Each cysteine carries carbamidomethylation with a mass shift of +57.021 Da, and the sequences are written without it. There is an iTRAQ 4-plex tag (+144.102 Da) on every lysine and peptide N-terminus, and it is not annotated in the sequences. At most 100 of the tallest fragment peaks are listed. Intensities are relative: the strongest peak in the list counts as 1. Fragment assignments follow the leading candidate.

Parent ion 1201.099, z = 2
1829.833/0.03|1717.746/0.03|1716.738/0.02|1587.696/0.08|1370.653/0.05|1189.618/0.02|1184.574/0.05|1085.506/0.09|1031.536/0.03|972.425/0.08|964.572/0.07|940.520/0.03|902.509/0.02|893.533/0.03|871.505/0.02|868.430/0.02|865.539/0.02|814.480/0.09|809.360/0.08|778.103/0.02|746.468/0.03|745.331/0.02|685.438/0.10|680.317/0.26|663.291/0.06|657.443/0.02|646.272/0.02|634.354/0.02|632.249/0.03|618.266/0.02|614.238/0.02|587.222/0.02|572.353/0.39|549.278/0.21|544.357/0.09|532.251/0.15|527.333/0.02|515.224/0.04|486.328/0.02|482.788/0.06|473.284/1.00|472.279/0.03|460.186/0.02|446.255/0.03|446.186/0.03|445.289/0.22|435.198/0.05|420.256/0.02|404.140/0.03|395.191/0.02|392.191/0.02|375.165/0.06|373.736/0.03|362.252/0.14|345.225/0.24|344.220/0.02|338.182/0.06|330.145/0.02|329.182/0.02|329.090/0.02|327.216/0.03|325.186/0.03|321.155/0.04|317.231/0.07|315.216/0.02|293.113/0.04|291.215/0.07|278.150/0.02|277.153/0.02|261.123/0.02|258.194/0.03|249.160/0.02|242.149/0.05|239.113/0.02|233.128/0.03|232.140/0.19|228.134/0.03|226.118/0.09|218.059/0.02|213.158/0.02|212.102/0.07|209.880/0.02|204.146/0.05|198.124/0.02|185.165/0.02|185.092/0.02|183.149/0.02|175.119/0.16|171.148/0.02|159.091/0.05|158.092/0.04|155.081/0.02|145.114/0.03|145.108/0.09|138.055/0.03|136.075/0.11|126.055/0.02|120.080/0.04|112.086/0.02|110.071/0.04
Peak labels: 112.086 = imm. R-NH3; 136.075 = imm. Y; 145.108 = whole tag; 158.092 = y1-NH3; 159.091 = imm. W; 175.119 = y1; 185.165 = internal-VL-CO; 204.146 = a1; 212.102 = internal-PN; 213.158 = internal-VL; 218.059 = internal-GC; 228.134 = internal-QV; 232.140 = b1; 242.149 = internal-LQ; 249.160 = internal-LY-CO; 277.153 = internal-LY; 293.113 = internal-YE; 317.231 = a2; 321.155 = y2-NH3; 327.216 = b2-H2O; 338.182 = y2; 345.225 = b2; 375.165 = internal-PNY; 404.140 = internal-GCW; 435.198 = y3-NH3; 445.289 = a3; 446.186 = internal-CWV; 460.186 = internal-LEGC; 473.284 = b3; 532.251 = y4-NH3; 544.357 = a4; 549.278 = y4; 572.353 = b4; 657.443 = a5; 663.291 = y5-NH3; 680.317 = y5; 685.438 = b5; 809.360 = y6; 814.480 = b6; 871.505 = b7; 972.425 = y7; 1031.536 = b8; 1085.506 = y8; 1184.574 = y9; 1370.653 = y10; 1587.696 = y12; 1716.738 = y13; 1717.746 = y13 M+1; 1829.833 = y14
Putative peptide: SLQVLEGCWVLYEMPNYR
Match confidence: near certain, 99%
Calculated mass: 2400.1728 Da
Explained intensity: 76%
Cleavages seen: 16 of 17
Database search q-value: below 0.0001
Organism: Mus musculus
Order not shown by the fragments: P15-N16

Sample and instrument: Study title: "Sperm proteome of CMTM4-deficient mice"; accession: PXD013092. Species sampled: Mus musculus. Recorded for this sample: material: sperm; itraq mix: Cmtm4 knockout and wild type. The peptides result from digestion with trypsin. The data come from Q Exactive.